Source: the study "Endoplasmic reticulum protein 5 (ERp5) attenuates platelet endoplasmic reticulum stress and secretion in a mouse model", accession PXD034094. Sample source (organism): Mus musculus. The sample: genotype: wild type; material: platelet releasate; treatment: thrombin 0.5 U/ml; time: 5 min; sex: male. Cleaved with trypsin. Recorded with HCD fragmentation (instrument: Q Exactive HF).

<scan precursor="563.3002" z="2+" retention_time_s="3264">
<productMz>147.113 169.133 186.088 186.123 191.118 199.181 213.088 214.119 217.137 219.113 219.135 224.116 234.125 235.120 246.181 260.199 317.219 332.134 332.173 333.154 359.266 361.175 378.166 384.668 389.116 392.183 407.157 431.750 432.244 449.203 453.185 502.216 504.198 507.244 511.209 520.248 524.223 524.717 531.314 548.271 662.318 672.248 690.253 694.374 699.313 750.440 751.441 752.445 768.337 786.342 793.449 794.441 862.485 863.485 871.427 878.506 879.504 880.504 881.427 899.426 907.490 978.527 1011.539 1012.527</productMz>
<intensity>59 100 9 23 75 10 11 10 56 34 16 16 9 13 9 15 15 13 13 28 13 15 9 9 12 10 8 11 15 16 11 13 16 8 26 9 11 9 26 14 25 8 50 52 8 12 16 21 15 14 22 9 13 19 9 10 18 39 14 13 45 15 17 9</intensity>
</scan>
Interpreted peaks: 147.113: y1, 246.181: y2, 317.219: y3, 432.244: y4, 531.314: y5, 694.374: y6, 793.449: y7, 907.490: y8, 978.527: y9, 219.113: b2, 333.154: b3, 191.118: a2, 378.166: internal-YVD, 449.203: internal-YVDA
Interpretation: FANVYVDAVK
Conf.: 99%
Runners-up: -
Chemical formula: C53H80N12O15
Calculated monoisotopic mass: 1124.5866 Da
Mass error: -0.7 ppm
From protein: Apolipoprotein A-I (Apoa1, Q00623)
Position in protein: 37-46
Species: Mus musculus
Observed mass: 1124.586 Da
Order not shown by the fragments: none